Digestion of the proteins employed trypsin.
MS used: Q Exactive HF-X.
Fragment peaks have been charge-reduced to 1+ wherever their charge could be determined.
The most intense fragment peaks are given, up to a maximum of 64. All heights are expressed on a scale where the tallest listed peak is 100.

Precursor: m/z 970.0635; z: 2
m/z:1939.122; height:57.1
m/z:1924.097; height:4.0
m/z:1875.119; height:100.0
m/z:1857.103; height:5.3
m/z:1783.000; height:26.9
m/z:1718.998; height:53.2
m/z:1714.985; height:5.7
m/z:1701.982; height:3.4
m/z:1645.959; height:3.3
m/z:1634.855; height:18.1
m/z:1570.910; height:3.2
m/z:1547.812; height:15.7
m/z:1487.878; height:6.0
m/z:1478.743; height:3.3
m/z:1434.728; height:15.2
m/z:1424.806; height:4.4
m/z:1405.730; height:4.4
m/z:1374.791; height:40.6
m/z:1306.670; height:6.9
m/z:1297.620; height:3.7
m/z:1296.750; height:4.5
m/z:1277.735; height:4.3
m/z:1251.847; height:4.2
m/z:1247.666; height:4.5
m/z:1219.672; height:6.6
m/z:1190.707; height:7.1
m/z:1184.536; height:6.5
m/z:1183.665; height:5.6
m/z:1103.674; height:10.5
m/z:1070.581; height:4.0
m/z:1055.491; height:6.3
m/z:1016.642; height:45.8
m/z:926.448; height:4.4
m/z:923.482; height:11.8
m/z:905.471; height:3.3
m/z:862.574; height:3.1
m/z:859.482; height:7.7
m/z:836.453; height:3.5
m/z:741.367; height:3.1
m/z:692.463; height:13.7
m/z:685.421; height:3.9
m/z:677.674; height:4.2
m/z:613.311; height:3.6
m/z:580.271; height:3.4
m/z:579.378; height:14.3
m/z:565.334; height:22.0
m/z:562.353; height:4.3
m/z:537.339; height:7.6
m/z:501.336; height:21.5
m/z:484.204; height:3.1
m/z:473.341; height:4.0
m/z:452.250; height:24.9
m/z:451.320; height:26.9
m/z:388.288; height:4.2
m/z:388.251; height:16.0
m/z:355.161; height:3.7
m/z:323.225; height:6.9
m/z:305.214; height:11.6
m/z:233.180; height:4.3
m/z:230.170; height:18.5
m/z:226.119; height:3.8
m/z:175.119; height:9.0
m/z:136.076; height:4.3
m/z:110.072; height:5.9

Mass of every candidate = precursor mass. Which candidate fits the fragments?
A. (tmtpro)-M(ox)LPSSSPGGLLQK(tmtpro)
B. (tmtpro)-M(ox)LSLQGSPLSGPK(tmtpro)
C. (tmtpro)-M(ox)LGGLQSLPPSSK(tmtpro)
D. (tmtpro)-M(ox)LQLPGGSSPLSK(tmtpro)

Answer: A
A count of matched b and y ions gives 15 for A, 5 for B, 5 for C and 5 for D.

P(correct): 99%
Ion assignments: {"tag ion": 305.214, "y1": 451.320, "b1": 452.250, "b2-CH4SO": 501.336, "a2": 537.339, "y2-NH3": 562.353, "b2": 565.334, "y2": 579.378, "b4-CH4SO": 685.421, "y3": 692.463, "b5": 836.453, "b6-CH4SO": 859.482, "y5": 862.574, "b6-H2O": 905.471, "b6": 923.482, "y7": 1016.642, "b9-CH4SO": 1070.581, "y8": 1103.674, "b10-CH4SO": 1183.665, "y9": 1190.707, "a10": 1219.672, "b10": 1247.666, "y10": 1277.735, "b11-CH4SO": 1296.750, "y11": 1374.791, "b12-CH4SO": 1424.806, "y12": 1487.878, "precursor": 1939.122}